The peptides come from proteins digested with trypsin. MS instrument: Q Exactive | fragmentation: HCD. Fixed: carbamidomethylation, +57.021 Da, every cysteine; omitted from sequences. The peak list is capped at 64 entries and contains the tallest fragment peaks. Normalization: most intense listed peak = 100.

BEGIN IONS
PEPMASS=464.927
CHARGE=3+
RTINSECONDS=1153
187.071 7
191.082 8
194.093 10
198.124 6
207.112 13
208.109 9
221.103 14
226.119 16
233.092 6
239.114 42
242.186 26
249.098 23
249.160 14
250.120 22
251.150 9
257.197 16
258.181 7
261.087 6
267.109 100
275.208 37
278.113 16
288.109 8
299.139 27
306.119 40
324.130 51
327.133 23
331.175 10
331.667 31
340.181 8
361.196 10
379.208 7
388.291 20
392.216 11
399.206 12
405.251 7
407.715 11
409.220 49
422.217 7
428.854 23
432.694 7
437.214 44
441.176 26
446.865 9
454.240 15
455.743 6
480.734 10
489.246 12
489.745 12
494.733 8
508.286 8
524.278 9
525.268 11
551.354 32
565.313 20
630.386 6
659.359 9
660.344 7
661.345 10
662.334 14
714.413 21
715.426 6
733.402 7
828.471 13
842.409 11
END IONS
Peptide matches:
* HEGLKNYYLKK 99%
Mods: none; Monoisotopic mass: 1391.7561 Da; Matched intensity: 67%; Backbone bonds with an ion: 8 of 10; Measured neutral mass: 1391.759 Da
Labelled peaks: b2+ 267.109; b3+ 324.130; a4+ 409.220; b4+ 437.214; a2+ 239.114; b3-H2O+ 306.119; y2+ 275.208; y4+ 551.354; b6-NH3++ 331.667; int(YY-CO) 299.139; int(LK) 242.186; int(NYY) 441.176; int(YY) 327.133; b2-H2O+ 249.098; int(NY-CO) 250.120; y5+ 714.413; y3+ 388.291; b5+ 565.313; int(NY) 278.113; y2-H2O+ 257.197; b7+ 842.409; b6-H2O+ 661.345; b6-H2O++ 331.175; b6++ 340.181; b8-NH3++ 494.733; int(EG) 187.071; y2-NH3+ 258.181; int(YLK) 405.251